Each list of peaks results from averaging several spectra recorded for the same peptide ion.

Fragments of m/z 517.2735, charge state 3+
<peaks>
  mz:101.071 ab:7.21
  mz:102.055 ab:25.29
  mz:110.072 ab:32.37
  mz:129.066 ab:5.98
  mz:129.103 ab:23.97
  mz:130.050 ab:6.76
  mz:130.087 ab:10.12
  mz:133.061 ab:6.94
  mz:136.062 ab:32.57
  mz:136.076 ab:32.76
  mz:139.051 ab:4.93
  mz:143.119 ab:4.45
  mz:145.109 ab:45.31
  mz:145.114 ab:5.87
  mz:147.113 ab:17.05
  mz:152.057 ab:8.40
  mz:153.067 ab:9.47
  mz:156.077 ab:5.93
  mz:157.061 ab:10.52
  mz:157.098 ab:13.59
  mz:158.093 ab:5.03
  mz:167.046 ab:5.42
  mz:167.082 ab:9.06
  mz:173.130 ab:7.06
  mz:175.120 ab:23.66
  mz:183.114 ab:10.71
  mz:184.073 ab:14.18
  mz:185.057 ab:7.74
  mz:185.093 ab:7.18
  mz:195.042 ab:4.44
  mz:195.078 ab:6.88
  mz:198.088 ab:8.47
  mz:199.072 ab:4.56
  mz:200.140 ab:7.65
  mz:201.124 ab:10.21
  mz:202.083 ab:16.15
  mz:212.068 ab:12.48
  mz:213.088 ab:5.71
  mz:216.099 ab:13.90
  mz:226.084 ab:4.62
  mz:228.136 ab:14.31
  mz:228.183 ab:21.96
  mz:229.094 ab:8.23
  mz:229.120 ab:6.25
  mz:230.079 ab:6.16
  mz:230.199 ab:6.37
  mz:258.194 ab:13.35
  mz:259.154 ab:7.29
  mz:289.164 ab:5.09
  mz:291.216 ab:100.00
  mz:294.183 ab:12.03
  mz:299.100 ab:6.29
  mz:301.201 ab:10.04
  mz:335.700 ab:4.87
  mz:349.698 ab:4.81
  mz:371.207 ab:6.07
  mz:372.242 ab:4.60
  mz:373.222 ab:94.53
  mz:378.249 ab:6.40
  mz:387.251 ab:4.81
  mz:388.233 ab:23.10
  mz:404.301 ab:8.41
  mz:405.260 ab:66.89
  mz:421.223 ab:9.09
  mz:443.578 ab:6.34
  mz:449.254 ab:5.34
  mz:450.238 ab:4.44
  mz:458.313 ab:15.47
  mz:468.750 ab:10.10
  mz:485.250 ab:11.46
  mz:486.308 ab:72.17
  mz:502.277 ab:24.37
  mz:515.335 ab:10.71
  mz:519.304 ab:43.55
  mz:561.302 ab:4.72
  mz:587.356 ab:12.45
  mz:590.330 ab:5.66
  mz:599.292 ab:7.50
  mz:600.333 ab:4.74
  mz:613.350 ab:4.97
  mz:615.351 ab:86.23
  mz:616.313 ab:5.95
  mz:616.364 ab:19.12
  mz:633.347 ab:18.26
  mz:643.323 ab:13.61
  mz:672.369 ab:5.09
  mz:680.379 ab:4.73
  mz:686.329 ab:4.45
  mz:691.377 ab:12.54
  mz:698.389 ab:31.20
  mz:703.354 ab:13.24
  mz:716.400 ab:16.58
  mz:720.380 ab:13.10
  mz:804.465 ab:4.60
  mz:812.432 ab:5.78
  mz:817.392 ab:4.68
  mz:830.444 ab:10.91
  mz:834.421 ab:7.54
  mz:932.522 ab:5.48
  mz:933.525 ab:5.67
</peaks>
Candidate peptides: {"[iTRAQ4plex]-LDLETNSNNNK[iTRAQ4plex]": "near certain"}
Modified residues: an iTRAQ 4-plex tag on the N-terminus and an iTRAQ 4-plex tag on K11 | Chemical formula: C58[13C]6H108N18[15N]2O24 | Backbone bonds with an ion: 10 of 10 | Residues the ladder does not order: none
Ions assigned:
Imm-E	102.055
tag ion	145.109
int(NS-H2O)	184.073
int(TN-H2O)	198.088
int(DL-CO)	201.124
int(NS)	202.083
int(TN)	216.099
int(NN)	229.094
int(DL)	229.120
a1	230.199
b1	258.194
y1	291.216
b2	373.222
y2-H2O	387.251
y2-NH3	388.233
y2	405.260
a3	458.313
b3	486.308
y3-NH3	502.277
y3	519.304
a4	587.356
b4	615.351
b4 iso1	616.364
y4	633.347
b5-H2O	698.389
y5-NH3	703.354
b5	716.400
y5	720.380
b6-H2O	812.432
y6-NH3	817.392
b6	830.444
y6	834.421

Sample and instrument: The sample under study is from Plasmodium falciparum. Method used for fragmentation: HCD.